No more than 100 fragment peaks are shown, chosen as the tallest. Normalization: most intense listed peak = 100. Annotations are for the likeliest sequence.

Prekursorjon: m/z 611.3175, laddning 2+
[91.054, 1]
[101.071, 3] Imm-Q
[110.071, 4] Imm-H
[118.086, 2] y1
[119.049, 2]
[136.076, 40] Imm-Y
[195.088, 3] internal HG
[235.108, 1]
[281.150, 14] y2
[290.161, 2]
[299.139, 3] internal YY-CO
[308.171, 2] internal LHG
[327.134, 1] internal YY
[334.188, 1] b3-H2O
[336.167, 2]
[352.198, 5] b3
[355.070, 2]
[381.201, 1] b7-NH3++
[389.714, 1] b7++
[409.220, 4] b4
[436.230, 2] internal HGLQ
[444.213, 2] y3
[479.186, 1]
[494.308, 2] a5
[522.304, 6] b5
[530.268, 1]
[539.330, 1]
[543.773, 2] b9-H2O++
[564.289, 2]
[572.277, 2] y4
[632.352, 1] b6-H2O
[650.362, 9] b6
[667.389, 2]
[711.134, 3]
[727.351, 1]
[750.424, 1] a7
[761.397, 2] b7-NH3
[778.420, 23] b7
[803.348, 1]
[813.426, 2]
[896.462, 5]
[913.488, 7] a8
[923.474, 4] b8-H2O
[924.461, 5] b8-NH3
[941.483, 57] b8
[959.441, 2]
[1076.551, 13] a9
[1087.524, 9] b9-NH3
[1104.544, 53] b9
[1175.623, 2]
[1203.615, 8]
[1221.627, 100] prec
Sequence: TLHGLQQYYV (secure, 99%)
Matched intensity: 90%
Measured neutral mass: 1220.620 Da
Stretches of unproven order: T1-H3

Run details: Sample: Homo sapiens. The workflow contained no protease digestion step. Run on Orbitrap Fusion.